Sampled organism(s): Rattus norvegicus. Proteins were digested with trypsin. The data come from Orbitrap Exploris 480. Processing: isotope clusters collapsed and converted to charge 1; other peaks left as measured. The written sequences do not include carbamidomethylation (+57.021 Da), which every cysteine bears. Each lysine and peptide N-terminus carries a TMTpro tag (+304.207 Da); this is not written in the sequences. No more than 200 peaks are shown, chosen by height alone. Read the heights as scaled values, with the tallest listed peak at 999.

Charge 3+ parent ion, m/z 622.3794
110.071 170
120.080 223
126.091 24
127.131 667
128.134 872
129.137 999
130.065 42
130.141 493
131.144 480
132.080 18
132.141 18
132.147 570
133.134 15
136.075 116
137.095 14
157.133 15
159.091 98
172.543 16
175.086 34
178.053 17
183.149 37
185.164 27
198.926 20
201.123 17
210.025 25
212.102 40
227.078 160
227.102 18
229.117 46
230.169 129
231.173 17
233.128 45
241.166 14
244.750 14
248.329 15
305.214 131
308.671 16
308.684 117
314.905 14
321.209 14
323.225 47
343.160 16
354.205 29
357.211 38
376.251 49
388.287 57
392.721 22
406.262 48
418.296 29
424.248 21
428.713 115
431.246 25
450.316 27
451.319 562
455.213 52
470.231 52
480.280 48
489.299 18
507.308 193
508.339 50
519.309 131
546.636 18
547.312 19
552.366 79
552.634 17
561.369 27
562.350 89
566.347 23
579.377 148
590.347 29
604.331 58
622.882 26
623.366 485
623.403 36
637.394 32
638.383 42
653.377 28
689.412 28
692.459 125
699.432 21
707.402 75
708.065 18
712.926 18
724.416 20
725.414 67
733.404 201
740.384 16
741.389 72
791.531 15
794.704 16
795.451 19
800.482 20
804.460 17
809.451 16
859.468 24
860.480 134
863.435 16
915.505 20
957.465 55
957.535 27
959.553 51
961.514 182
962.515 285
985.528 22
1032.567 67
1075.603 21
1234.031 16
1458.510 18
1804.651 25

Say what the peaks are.
y1 451.32 | y2 579.38 | y3 692.46 | y4 791.53 | b1 406.26 | b2 507.31 | b4 733.40 | b6 961.51 | y2-H2O 561.37 | y2-NH3 562.35 | b2-H2O 489.30 | int. PELD 455.21 | tag ion 305.21 | reporter 127.13 | reporter 128.13 | reporter 129.14 | reporter 130.14 | reporter 131.14 | reporter 132.14 | reporter 132.15

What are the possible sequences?
TTPELDIVLQK (confidence 99%)

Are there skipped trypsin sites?
It has none.

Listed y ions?
y1, y2, y3 and y4.

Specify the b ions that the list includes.
b1, b2, b4 and b6.